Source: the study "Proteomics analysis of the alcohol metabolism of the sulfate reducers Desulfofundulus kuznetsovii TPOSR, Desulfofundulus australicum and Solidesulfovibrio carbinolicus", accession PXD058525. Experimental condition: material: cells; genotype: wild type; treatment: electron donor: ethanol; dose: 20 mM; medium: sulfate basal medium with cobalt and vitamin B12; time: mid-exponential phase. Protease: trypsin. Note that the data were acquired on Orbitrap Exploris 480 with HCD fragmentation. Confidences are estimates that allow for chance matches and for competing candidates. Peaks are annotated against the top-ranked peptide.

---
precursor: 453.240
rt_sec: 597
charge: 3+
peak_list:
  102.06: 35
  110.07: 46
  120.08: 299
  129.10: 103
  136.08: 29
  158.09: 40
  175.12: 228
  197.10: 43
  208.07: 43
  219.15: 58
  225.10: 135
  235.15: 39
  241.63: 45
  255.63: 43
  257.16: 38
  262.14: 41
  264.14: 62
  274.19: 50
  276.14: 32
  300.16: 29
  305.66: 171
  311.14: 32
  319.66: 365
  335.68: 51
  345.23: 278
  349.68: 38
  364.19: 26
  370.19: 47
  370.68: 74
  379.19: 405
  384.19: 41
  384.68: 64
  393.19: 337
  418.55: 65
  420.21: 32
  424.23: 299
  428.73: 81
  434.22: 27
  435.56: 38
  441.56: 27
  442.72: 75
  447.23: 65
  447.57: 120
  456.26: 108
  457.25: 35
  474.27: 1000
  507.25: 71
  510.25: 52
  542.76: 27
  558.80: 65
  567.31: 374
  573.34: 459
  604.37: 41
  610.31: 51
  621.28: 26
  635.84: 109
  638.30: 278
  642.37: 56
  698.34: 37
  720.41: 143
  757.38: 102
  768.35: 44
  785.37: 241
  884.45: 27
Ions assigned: 102.06 (imm E) | 110.07 (imm H) | 120.08 (imm F) | 158.09 (y1-NH3) | 175.12 (y1) | 197.10 (a2) | 225.10 (b2) | 255.63 (b4++) | 257.16 (y2-NH3) | 274.19 (y2) | 300.16 (VEA internal) | 311.14 (b5-NH3++) | 319.66 (b5++) | 345.23 (y3) | 384.19 (b6-H2O++) | 384.68 (b6-NH3++) | 393.19 (b6++) | 424.23 (y10+++) | 434.22 (b7-NH3++) | 442.72 (b7++) | 447.23 (parent-H2O+++) | 447.57 (parent-NH3+++) | 456.26 (y4-H2O) | 474.27 (y4) | 507.25 (b8++) | 510.25 (b4) | 542.76 (b9++) | 558.80 (y9-NH3++) | 567.31 (y9++) | 573.34 (y5) | 610.31 (a5) | 621.28 (b5-NH3) | 635.84 (y10++) | 638.30 (b5) | 720.41 (y6) | 757.38 (a6) | 768.35 (b6-NH3) | 785.37 (b6)
Top candidate: SHREQFVEAVR - very high
Molecular formula: C58H92N20O18 | Explained intensity: 77% | Bond coverage: 9 of 10 | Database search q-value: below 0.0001 | Observed mass: 1356.698 Da